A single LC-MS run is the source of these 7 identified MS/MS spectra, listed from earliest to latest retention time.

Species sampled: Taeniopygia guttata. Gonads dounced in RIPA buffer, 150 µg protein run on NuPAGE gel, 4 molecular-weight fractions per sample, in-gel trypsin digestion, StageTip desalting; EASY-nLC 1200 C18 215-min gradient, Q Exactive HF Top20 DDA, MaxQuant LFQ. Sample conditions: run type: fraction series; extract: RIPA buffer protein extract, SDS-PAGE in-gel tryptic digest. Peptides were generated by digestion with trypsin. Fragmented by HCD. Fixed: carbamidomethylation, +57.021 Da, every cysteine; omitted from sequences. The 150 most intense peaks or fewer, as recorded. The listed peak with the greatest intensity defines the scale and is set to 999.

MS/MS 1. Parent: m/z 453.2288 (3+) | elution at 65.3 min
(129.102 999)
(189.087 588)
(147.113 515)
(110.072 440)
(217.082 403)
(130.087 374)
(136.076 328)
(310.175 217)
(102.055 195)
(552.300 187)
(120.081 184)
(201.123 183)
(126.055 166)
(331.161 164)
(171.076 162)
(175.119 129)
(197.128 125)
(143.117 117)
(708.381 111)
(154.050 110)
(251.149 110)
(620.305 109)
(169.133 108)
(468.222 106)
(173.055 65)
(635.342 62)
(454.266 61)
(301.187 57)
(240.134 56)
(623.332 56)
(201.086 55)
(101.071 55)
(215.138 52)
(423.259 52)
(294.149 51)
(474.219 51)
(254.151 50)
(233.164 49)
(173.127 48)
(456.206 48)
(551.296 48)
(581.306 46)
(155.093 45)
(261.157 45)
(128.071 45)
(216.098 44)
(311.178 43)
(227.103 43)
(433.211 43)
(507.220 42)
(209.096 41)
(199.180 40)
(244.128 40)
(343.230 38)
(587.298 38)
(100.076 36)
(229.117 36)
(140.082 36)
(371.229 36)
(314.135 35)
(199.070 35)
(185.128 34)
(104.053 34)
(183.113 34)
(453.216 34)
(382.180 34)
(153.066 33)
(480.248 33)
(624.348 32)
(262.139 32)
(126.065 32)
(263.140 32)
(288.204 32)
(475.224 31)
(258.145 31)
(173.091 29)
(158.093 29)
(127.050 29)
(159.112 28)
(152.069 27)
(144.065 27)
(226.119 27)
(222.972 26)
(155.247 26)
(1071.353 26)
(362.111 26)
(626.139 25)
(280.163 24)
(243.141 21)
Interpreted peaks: 147.113 (y1 +K), 310.175 (y2 +Y), 423.259 (y3 +I), 552.300 (y4 +E), 623.332 (y5 +A), 217.082 (b2 +SE), 173.091 (b3^2 +K), 474.219 (b4 +E), 587.298 (b5 +I), 294.149 (b5^2), 129.102 (y1-H2O), 130.087 (y1-NH3), 199.070 (b2-H2O), 456.206 (b4-H2O), 189.087 (a2), 371.229 (internal KEI), 102.055 (E immonium), 104.053 (M immonium), 136.076 (Y immonium), 311.178 (y2 iso1), 475.224 (b4 iso1)
Sequence: SEKEIM[Oxidation]AEIYK at M+1
Match confidence: 99%
Calculated mass: 1355.6643 Da | Intensity explained: 50% | Protein match: Cathepsin B (CTSB, A0A674H9J9)

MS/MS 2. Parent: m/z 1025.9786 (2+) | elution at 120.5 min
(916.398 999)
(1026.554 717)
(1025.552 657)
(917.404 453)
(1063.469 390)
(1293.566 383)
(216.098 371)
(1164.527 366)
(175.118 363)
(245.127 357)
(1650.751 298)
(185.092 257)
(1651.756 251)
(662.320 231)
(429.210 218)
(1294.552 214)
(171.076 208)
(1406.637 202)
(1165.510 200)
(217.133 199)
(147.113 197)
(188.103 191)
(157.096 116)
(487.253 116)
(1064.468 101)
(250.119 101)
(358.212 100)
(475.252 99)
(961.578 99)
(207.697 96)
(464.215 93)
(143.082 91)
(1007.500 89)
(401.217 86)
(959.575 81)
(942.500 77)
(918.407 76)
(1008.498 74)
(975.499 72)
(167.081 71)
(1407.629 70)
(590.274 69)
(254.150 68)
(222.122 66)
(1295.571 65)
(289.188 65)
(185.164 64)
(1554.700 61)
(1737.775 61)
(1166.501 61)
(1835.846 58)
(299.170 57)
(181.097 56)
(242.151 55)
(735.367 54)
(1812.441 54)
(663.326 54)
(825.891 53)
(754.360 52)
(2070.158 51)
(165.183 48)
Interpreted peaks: 147.113 (y1 +K), 289.188 (y3 +AA), 475.252 (y5 +GE), 590.274 (y6 +D), 916.398 (y9 +PND), 1063.469 (y10 +F), 1164.527 (y11 +T), 1293.566 (y12 +E), 1406.637 (y13 +I), 1650.751 (y15 +PF), 825.891 (y15^2), 1737.775 (y16 +S), 216.098 (b2 +NT), 188.103 (a2), 143.082 (internal AA), 157.096 (internal PS-CO), 167.081 (internal PS-H2O), 185.092 (internal PS), 217.133 (internal PF-CO), 245.127 (internal PF), 358.212 (internal PFI), 429.210 (internal PSPF), 487.253 (internal PFIE), 735.367 (internal PFIETF), 917.404 (y9 iso1), 918.407 (y9 iso2), 1064.468 (y10 iso1), 1407.629 (y13 iso1), 1651.756 (y15 iso1)
Sequence: NTPSPFIETFPNDDGEAAK at M+1
Match confidence: 99%
Calculated mass: 2048.9327 Da | Intensity explained: 59% | Protein match: Glutamate--cysteine ligase (GCLC, H0ZRK0)

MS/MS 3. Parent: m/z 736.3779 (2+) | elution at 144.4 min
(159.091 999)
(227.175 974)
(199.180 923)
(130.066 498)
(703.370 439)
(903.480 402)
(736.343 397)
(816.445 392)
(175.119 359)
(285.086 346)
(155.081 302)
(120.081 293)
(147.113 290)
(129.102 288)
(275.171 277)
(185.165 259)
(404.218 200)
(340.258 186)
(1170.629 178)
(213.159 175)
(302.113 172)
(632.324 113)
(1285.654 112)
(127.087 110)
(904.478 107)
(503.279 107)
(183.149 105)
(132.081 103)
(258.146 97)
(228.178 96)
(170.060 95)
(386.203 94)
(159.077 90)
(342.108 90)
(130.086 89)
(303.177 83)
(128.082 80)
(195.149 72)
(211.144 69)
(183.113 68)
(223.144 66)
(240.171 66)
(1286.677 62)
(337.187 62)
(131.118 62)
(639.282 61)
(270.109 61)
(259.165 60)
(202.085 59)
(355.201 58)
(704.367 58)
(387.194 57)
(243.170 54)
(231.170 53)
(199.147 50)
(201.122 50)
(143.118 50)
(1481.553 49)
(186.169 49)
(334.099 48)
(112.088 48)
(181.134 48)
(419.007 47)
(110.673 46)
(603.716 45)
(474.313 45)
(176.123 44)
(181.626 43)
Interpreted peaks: 147.113 (y1 +K), 275.171 (y2 +Q), 404.218 (y3 +E), 503.279 (y4 +V), 632.324 (y5 +E), 703.370 (y6 +A), 816.445 (y7 +L), 903.480 (y8 +S), 1170.629 (y11 +GPL), 1285.654 (y12 +D), 302.113 (b2 +WD), 129.102 (y1-H2O), 130.086 (y1-NH3), 258.146 (y2-NH3), 386.203 (y3-H2O), 387.194 (y3-NH3), 270.109 (internal DGP), 159.091 (W immonium), 904.478 (y8 iso1)
Sequence: WDGPLSLAEVEQK
Match confidence: 99%
Calculated mass: 1470.7355 Da | Intensity explained: 38%

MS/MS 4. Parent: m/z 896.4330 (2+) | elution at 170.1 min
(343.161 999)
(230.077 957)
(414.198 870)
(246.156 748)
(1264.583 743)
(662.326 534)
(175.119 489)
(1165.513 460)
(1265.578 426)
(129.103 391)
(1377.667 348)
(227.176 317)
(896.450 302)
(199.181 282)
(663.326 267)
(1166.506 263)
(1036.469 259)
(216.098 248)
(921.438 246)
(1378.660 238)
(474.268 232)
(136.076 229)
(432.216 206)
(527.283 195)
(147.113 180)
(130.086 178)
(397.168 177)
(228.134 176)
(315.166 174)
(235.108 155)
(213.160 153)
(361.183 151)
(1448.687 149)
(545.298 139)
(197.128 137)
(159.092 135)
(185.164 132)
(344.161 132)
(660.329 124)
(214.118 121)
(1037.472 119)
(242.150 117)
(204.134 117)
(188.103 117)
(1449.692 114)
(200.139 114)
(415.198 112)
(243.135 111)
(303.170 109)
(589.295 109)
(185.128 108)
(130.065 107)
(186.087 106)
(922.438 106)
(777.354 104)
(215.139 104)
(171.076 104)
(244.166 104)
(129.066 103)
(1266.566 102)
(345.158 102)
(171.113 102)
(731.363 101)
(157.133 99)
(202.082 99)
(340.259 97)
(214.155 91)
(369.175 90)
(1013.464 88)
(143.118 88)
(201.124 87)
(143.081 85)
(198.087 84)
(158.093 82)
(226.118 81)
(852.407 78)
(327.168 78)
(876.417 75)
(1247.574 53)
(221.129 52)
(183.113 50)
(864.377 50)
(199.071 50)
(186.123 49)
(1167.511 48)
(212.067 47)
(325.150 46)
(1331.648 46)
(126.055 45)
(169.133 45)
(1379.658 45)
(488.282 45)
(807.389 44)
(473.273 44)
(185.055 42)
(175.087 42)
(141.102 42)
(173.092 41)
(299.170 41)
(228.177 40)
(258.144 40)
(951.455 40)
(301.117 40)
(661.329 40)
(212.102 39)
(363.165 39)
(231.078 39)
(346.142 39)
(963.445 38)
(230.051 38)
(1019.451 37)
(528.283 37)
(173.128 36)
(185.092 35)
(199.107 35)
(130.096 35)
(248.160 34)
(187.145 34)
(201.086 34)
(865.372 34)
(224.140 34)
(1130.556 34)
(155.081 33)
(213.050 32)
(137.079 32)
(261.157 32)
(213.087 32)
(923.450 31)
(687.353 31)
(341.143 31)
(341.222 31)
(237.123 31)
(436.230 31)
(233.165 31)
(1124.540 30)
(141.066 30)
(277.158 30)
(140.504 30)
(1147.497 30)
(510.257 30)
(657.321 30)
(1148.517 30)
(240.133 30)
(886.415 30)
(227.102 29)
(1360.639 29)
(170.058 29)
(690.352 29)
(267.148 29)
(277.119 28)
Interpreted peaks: 175.119 (y1 +R), 246.156 (y2 +A), 361.183 (y3 +D), 474.268 (y4 +I), 589.295 (y5 +D), 660.329 (y6 +A), 921.438 (y8 +NF), 1036.469 (y9 +D), 1165.513 (y10 +E), 1264.583 (y11 +V), 1377.667 (y12 +I), 230.077 (b2 +DN), 343.161 (b3 +L), 414.198 (b4 +A), 527.283 (b5 +I), 158.093 (y1-NH3), 1019.451 (y9-NH3), 1147.497 (y10-H2O), 1360.639 (y12-NH3), 212.067 (b2-H2O), 213.050 (b2-NH3), 325.150 (b3-H2O), 397.168 (b4-NH3), 510.257 (b5-NH3), 852.407 (b8-H2O), 202.082 (a2), 315.166 (a3), 157.133 (internal LA-CO), 185.128 (internal LA), 185.164 (internal IV-CO), 200.139 (internal NL-CO), 213.160 (internal IV), 228.134 (internal NL), 299.170 (internal NLA), 231.078 (b2 iso1), 344.161 (b3 iso1), 415.198 (b4 iso1), 528.283 (b5 iso1), 661.329 (y6 iso1), 922.438 (y8 iso1), 923.450 (y8 iso2), 1037.472 (y9 iso1), 1265.578 (y11 iso1), 1378.660 (y12 iso1), 1379.658 (y12 iso2)
Sequence: DNLAIVEDNFADIDAR at M+1
Match confidence: 99%
Calculated mass: 1789.8483 Da | Intensity explained: 52% | Protein match: Dynactin subunit 2 (DCTN2, H0ZY45)

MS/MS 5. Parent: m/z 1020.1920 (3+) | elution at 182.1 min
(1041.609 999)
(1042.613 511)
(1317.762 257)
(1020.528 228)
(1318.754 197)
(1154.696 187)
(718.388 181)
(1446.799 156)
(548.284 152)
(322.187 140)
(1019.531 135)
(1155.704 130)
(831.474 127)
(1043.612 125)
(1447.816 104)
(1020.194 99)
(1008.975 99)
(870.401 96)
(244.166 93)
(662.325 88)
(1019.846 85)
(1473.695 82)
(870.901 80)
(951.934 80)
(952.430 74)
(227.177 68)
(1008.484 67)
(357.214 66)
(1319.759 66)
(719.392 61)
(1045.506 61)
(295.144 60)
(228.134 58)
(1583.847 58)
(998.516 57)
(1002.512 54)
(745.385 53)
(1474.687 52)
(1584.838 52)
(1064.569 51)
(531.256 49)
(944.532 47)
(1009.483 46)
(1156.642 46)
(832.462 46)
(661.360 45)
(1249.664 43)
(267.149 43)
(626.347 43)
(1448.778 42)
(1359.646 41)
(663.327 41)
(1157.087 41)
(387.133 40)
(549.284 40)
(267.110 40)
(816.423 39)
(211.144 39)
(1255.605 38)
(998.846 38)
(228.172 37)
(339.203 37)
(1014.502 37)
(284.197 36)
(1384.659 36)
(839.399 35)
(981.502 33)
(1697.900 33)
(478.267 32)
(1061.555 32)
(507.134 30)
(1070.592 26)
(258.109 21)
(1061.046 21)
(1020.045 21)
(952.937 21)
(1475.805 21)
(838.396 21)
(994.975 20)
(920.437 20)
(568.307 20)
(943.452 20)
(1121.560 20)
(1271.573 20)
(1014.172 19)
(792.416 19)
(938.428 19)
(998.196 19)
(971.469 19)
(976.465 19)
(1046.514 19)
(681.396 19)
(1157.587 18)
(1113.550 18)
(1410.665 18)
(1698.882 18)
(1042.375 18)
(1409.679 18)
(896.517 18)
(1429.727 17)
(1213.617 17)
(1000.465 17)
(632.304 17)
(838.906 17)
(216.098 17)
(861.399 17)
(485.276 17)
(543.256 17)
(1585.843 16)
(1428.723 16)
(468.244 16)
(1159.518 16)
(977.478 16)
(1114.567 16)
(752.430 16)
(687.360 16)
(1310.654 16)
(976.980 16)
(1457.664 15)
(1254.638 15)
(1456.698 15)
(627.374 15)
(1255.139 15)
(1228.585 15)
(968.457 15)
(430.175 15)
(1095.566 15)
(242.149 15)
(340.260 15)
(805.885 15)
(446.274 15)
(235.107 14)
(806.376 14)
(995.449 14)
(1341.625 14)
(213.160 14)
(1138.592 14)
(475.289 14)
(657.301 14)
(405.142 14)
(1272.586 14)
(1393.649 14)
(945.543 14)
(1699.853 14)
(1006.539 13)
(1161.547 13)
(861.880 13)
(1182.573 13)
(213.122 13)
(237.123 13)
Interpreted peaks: 322.187 (y2 +FR), 548.284 (y4 +PE), 661.360 (y5 +L), 718.388 (y6 +G), 831.474 (y7 +L), 1041.609 (y9 +PI), 1154.696 (y10 +L), 1317.762 (y11 +Y), 1446.799 (y12 +E), 1583.847 (y13 +H), 1697.900 (y14 +N), 1006.539 (y17^2 +NSL), 228.172 (b2 +KV), 357.214 (b3 +E), 485.276 (b4 +Q), 632.304 (b5 +M[Oxidation]), 745.385 (b6 +I), 816.423 (b7 +A), 1045.506 (b9 +ND), 1159.518 (b10 +N), 1359.646 (b12 +SL), 1473.695 (b13 +N), 805.885 (b14^2 +H), 870.401 (b15^2 +E), 951.934 (b16^2 +Y), 1008.484 (b17^2 +L), 1113.550 (b19^2 +PI), 531.256 (y4-NH3), 211.144 (b2-NH3), 339.203 (b3-H2O), 468.244 (b4-NH3), 568.307 (b5-CH4SO), 681.396 (b6-CH4SO), 752.430 (b7-CH4SO), 981.502 (b9-CH4SO), 1182.573 (b11-CH4SO), 1228.585 (b11-H2O), 1341.625 (b12-H2O), 1456.698 (b13-NH3), 861.399 (b15-H2O^2), 861.880 (b15-NH3^2), 998.196 (precursor-CH4SO^3), 227.177 (internal IL), 228.134 (internal LN), 258.109 (internal EQ), 267.110 (internal HE), 284.197 (internal ILG), 387.133 (internal EQM[Oxidation]-H2O), 405.142 (internal EQM[Oxidation]), 430.175 (internal HEY), 543.256 (internal HEYL), 549.284 (y4 iso1), 719.392 (y6 iso1), 870.901 (b15^2 iso1), 952.430 (b16^2 iso1), 952.937 (b16^2 iso2), 1042.613 (y9 iso1), 1043.612 (y9 iso2), 1046.514 (b9 iso1), 1155.704 (y10 iso1), 1474.687 (b13 iso1), 1584.838 (y13 iso1), 1585.843 (y13 iso2)
Sequence: KVEQM[Oxidation]IANDNSLNHEYLPILGLPEFR at M+2
Match confidence: 99%
Calculated mass: 3055.5437 Da | Intensity explained: 61% | Protein match: Aspartate aminotransferase (GOT1, A0A674G9P5)

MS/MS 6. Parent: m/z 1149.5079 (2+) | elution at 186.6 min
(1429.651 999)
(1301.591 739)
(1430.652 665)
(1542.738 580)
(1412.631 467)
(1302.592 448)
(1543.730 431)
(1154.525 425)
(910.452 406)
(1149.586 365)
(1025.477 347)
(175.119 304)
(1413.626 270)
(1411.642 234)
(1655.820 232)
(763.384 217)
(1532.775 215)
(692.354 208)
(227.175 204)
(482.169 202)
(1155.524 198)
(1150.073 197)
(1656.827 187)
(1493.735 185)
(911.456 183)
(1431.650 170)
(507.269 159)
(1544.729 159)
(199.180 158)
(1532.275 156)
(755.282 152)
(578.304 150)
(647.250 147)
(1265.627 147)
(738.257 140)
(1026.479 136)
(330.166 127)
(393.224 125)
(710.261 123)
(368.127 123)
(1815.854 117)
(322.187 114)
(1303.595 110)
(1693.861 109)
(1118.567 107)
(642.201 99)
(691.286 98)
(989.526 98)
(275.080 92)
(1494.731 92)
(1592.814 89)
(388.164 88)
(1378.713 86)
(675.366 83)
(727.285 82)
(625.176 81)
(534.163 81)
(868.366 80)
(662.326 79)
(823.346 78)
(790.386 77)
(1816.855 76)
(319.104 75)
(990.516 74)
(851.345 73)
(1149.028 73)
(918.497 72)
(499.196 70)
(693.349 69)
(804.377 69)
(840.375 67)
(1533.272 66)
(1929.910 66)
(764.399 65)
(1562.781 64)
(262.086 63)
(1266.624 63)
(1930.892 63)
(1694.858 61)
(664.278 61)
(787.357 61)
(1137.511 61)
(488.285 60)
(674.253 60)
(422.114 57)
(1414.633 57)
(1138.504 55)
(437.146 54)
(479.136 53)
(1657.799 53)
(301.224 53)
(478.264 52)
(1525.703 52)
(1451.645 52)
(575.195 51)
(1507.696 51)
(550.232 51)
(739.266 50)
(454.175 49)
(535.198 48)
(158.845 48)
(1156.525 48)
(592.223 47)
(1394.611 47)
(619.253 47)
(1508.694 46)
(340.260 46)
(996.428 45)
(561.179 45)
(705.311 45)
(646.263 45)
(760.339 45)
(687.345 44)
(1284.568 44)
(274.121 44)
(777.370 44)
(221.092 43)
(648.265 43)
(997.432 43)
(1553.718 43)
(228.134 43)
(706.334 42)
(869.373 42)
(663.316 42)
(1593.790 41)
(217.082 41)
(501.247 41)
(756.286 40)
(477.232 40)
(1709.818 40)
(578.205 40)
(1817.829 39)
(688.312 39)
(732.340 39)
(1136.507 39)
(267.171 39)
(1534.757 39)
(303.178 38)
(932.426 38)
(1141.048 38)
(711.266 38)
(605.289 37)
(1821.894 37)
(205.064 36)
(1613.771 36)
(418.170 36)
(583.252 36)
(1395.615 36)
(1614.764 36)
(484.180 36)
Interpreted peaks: 175.119 (y1 +R), 322.187 (y2 +F), 393.224 (y3 +A), 507.269 (y4 +N), 578.304 (y5 +A), 692.354 (y6 +N), 763.384 (y7 +A), 910.452 (y8 +F), 1025.477 (y9 +D), 1154.525 (y10 +E), 1301.591 (y11 +F), 1429.651 (y12 +Q), 1542.738 (y13 +I), 1655.820 (y14 +L), 1815.854 (y15 +C), 221.092 (b2 +YG), 368.127 (b3 +M[Oxidation]), 482.169 (b4 +N), 642.201 (b5 +C), 755.282 (b6 +L), 868.366 (b7 +I), 996.428 (b8 +Q), 1136.507 (y10-H2O), 1284.568 (y11-NH3), 1411.642 (y12-H2O), 1412.631 (y12-NH3), 1525.703 (y13-NH3), 418.170 (b4-CH4SO), 578.205 (b5-CH4SO), 625.176 (b5-NH3), 691.286 (b6-CH4SO), 738.257 (b6-NH3), 851.345 (b7-NH3), 932.426 (b8-CH4SO), 454.175 (a4), 727.285 (a6), 840.375 (a7), 199.180 (internal LI-CO), 205.064 (internal GM[Oxidation]), 227.175 (internal LI), 262.086 (internal M[Oxidation]N), 274.121 (internal CL), 275.080 (internal NC), 388.164 (internal NCL), 422.114 (internal M[Oxidation]NC), 479.136 (internal GM[Oxidation]NC), 501.247 (internal NCLI), 535.198 (internal M[Oxidation]NCL), 739.266 (b6-NH3 iso1), 756.286 (b6 iso1), 869.373 (b7 iso1), 911.456 (y8 iso1), 997.432 (b8 iso1), 1026.479 (y9 iso1), 1137.511 (y10-H2O iso1), 1155.524 (y10 iso1), 1156.525 (y10 iso2), 1302.592 (y11 iso1), 1303.595 (y11 iso2), 1413.626 (y12-NH3 iso1), 1414.633 (y12-NH3 iso2), 1430.652 (y12 iso1), 1431.650 (y12 iso2), 1543.730 (y13 iso1), 1544.729 (y13 iso2), 1656.827 (y14 iso1), 1816.855 (y15 iso1)
Sequence: YGM[Oxidation]NCLIQFEDFANANAFR at M+1
Match confidence: 99%
Calculated mass: 2296.0041 Da | Intensity explained: 67% | Protein match: Malic enzyme (ME1, A0A674H0X7)

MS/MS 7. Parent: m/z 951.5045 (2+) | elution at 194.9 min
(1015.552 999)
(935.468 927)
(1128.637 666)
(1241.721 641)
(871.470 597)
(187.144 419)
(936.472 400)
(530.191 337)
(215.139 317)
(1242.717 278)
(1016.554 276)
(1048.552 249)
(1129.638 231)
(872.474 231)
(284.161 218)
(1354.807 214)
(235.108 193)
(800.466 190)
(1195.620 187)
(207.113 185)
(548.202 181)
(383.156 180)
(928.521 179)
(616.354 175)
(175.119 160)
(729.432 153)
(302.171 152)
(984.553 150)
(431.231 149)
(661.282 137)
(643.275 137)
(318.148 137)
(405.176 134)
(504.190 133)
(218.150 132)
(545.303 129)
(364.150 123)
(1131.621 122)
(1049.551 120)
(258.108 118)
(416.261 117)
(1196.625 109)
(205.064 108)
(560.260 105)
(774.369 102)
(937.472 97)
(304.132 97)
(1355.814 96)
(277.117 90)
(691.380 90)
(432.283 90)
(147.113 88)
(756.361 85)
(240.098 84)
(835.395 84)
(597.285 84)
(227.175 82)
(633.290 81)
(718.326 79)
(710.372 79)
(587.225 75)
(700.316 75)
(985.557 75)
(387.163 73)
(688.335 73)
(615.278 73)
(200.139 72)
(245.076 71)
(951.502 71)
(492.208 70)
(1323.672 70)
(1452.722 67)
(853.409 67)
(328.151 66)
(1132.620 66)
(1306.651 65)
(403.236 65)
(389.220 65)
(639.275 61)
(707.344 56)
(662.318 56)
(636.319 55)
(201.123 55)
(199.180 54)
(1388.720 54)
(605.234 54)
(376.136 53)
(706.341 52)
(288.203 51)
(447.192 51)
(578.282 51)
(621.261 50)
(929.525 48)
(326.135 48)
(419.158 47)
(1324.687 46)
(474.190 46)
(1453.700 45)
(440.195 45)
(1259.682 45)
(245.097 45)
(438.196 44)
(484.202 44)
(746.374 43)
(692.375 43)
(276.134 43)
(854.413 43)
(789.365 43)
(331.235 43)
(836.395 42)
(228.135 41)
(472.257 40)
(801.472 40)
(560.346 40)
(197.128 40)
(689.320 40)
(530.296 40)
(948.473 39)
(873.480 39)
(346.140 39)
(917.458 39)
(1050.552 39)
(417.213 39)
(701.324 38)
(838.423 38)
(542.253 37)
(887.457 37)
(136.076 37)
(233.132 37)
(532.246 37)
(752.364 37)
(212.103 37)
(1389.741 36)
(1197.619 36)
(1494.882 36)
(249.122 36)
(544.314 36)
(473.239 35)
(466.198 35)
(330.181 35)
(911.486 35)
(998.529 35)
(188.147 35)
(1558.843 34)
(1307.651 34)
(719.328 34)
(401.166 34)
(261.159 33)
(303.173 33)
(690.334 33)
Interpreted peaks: 175.119 (y1 +R), 288.203 (y2 +I), 416.261 (y3 +Q), 545.303 (y4 +E), 729.432 (y6 +LA), 800.466 (y7 +A), 928.521 (y8 +Q), 1015.552 (y9 +S), 1128.637 (y10 +I), 1241.721 (y11 +L), 1354.807 (y12 +I), 245.076 (b2 +ED), 401.166 (b4 +VG), 548.202 (b5 +M[Oxidation]), 661.282 (b6 +I), 774.369 (b7 +L), 887.457 (b8 +I), 911.486 (y8-NH3), 998.529 (y9-NH3), 326.135 (b3-H2O), 383.156 (b4-H2O), 484.202 (b5-CH4SO), 530.191 (b5-H2O), 597.285 (b6-CH4SO), 643.275 (b6-H2O), 710.372 (b7-CH4SO), 756.361 (b7-H2O), 633.290 (a6), 746.374 (a7), 951.502 (precursor^2), 304.132 (internal VGM[Oxidation]), 318.148 (internal GM[Oxidation]I), 417.213 (internal VGM[Oxidation]I), 419.158 (internal DVGM[Oxidation]), 431.231 (internal GM[Oxidation]IL), 801.472 (y7 iso1), 929.525 (y8 iso1), 1016.554 (y9 iso1), 1129.638 (y10 iso1), 1242.717 (y11 iso1), 1355.814 (y12 iso1)
Sequence: EDVGM[Oxidation]ILISQALAEQIR
Match confidence: 99%
Calculated mass: 1900.9928 Da | Intensity explained: 40%